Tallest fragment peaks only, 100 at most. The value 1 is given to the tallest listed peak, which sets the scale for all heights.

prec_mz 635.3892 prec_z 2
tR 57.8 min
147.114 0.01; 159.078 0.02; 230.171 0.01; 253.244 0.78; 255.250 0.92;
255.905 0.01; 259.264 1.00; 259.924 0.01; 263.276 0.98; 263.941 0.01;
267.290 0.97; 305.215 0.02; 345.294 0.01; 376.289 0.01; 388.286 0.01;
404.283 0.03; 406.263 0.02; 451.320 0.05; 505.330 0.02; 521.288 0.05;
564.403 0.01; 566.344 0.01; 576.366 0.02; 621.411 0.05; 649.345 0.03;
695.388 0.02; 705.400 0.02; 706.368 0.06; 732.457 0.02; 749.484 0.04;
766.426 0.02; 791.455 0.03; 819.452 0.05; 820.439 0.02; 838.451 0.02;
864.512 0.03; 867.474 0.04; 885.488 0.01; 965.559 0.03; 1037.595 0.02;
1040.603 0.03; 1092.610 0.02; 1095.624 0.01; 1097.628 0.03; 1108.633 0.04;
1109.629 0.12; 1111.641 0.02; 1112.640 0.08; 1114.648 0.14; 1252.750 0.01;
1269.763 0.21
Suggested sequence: [TMTpro]-ATGDGIK[TMTpro] (confidence 0.35) or [TMTpro]-GATDGIK[TMTpro] (confidence 0.25)
More than one peptide fits the precursor and some of the fragments.
Neutral mass: 1268.764 Da
Interpreted peaks (top candidate): 1269.763 (parent), 706.368 (b5), 451.320 (y1), 819.452 (b6), 791.455 (a6), 649.345 (b4), 305.215 (tag ion), 564.403 (y2)

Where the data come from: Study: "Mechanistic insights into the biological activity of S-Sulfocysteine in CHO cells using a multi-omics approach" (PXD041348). The biological source of the sample is Cricetulus griseus. Experimental condition: run type: fraction series; strain: CHO-K1 GS; material: cells; extract: tryptic peptides, high pH reversed-phase fraction; fraction: fraction 2. Cleavage enzyme: trypsin. Measurements were performed with timsTOF Pro as the instrument.